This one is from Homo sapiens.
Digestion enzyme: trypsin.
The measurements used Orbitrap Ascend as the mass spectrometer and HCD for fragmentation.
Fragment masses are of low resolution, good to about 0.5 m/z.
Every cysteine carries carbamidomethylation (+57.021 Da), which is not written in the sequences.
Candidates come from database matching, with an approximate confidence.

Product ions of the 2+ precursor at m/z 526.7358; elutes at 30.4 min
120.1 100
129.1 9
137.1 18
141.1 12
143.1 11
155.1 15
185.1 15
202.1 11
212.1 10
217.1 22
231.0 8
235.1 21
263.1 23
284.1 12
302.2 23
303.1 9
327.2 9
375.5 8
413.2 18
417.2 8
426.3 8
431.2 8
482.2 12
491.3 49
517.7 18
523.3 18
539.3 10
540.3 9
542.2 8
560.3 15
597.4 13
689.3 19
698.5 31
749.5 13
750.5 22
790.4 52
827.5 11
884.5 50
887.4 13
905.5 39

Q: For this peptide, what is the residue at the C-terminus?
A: It is lysine (K).

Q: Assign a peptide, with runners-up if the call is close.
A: FDTEEEFK[Label:13C(6)15N(2)]
Confidence in the match: 99%

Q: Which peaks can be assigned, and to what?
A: {"155.1": "y1", "302.2": "y2", "431.2": "y3", "560.3": "y4", "689.3": "y5", "790.4": "y6", "905.5": "y7", "263.1": "b2", "137.1": "y1-H2O", "284.1": "y2-H2O", "413.2": "y3-H2O", "887.4": "y7-H2O", "235.1": "a2", "517.7": "parent-H2O 2+"}

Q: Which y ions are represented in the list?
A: y1, y2, y3, y4, y5, y6 and y7.